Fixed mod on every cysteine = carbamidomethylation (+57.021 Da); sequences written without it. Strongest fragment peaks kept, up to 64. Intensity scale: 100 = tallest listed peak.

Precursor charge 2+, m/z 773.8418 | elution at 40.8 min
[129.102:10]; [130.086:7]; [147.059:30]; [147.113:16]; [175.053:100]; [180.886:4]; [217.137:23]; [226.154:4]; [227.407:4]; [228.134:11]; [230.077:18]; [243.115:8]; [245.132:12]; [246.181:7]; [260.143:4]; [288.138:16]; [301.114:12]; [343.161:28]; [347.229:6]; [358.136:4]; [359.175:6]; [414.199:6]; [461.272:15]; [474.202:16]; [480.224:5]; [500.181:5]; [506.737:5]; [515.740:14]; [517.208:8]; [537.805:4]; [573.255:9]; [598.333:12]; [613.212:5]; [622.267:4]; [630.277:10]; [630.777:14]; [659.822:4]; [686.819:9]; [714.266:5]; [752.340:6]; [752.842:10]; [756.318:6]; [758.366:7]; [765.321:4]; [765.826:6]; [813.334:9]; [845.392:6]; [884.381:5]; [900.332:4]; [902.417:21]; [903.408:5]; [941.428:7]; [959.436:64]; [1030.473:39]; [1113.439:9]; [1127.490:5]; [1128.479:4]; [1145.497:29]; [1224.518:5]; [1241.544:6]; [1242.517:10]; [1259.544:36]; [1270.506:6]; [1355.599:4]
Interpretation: (carb)-MINDAGGSCHNTVK (confidence 75%)
Neutral mass: 1545.669 Da
Ion assignments:
129.10 → y1-H2O
130.09 → y1-NH3
147.06 → a1
147.11 → y1
175.05 → b1
228.13 → int IN
230.08 → int ND
246.18 → y2
260.14 → a2
288.14 → b2
301.11 → int NDA
343.16 → int IND
347.23 → y3
358.14 → int NDAG
414.20 → y7-H2O 2+
461.27 → y4
480.22 → y9 2+
500.18 → b4-NH3
506.74 → y10-H2O 2+
515.74 → y10 2+
517.21 → b4
573.26 → y11 2+
598.33 → y5
630.28 → y12 2+
630.78 → y12 2+ M+1
686.82 → y13 2+
758.37 → y6
765.32 → precursor-NH3 2+
765.83 → precursor-NH3 2+ M+1
845.39 → y7
902.42 → y8
941.43 → y9-H2O
959.44 → y9
1030.47 → y10
1127.49 → y11-H2O
1128.48 → y11-NH3
1145.50 → y11
1241.54 → y12-H2O
1242.52 → y12-NH3
1259.54 → y12
1355.60 → y13-NH3

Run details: The sample was digested using trypsin. These are HCD spectra acquired on Orbitrap Exploris 480.